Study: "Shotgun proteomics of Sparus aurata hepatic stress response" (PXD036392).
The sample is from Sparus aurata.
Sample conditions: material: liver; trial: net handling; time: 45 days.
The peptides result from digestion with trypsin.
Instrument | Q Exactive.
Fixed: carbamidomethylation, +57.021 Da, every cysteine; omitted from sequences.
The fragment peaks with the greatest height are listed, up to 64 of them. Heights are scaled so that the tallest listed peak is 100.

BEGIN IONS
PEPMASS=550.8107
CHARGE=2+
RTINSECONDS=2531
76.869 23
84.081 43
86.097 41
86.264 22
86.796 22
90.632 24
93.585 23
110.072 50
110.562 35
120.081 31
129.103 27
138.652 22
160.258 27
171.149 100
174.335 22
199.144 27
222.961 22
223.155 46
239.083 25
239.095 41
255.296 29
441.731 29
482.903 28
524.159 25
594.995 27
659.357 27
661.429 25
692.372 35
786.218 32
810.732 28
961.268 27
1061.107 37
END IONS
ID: VVGSVACLPAK (0.60)
Observed mass: 1099.607 Da
Ions assigned:
y6	659.357
b2 +VV	199.144
y1-18	129.103
a2	171.149
immonium K-17	84.081
immonium L/I	86.097